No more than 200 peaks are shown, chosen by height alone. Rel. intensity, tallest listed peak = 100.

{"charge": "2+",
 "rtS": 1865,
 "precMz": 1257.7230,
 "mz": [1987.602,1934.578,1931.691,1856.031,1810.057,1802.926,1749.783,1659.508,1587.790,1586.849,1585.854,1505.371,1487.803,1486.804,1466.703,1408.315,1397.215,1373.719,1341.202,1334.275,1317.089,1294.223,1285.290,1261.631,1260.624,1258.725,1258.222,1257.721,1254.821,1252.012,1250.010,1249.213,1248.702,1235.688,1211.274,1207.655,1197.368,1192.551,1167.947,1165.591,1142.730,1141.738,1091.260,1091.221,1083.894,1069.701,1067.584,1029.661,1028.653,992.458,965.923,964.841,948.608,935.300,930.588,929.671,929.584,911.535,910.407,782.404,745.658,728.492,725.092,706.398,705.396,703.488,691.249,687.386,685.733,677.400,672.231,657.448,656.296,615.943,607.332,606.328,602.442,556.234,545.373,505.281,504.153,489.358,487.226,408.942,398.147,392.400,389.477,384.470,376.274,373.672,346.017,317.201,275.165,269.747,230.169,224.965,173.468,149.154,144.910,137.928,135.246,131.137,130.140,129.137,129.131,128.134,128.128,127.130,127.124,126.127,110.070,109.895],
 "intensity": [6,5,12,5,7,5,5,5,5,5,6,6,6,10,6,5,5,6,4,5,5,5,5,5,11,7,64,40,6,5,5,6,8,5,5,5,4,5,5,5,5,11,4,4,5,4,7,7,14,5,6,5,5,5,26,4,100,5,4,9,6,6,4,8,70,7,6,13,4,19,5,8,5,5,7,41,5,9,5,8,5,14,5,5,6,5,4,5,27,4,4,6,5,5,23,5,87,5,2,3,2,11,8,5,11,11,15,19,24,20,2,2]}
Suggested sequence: [TMT6plex]-SSTTVPTQNDILVPETLLK[TMT6plex] 99%
Modified residues: a TMT 6/10/11-plex tag on the N-terminus and a TMT 6/10/11-plex tag on K19
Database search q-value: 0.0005
From protein: 60S ribosomal protein l7-like protein (CTHT_0071220, G0SFL0)
Protein positions: 2-20
Species: Chaetomium thermophilum
Measured neutral mass: 2513.431 Da
Peaks accounted for: 929.584 = y(6); 705.396 = b(5); 1258.222 = parent(2+) M+1; 606.328 = b(4); 1257.721 = parent(2+); 376.274 = y(1); 930.588 = y(6) M+1; 127.124 = reporter ion; 230.169 = whole tag; 126.127 = reporter ion; 677.400 = a(5); 127.130 = reporter ion; 128.128 = reporter ion; 1028.653 = y(7); 489.358 = y(2); 687.386 = b(5)-H2O; 128.134 = reporter ion; 1260.624 = b(10); 131.137 = reporter ion; 1141.738 = y(8); 129.131 = reporter ion; 1486.804 = b(12); 556.234 = int(PTQND); 130.140 = reporter ion; 706.398 = b(5) M+1; 505.281 = b(3); 1810.057 = y(14); 607.332 = b(4) M+1; 1258.725 = parent(2+) M+2; 703.488 = y(4); 1029.661 = y(7) M+1; 1254.821 = y(9); 317.201 = b(1); 1487.803 = b(12) M+1; 1373.719 = b(11); 1585.854 = b(13); 602.442 = y(3); 1261.631 = b(10) M+1; 1586.849 = b(13) M+1; 129.137 = reporter ion

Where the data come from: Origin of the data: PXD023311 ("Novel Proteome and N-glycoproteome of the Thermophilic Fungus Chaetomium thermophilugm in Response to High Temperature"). The origin of the sample is Thermochaetoides thermophila. Conditions of this sample: strain: CGMCC 3.17990; material: mycelium; medium: CCM medium; time: 3 days growth; temperature: 30, 50 and 55 °C mixed in one TMT set; fraction: 5. The peptides come from proteins digested with trypsin. Measured on Q Exactive Plus (HCD).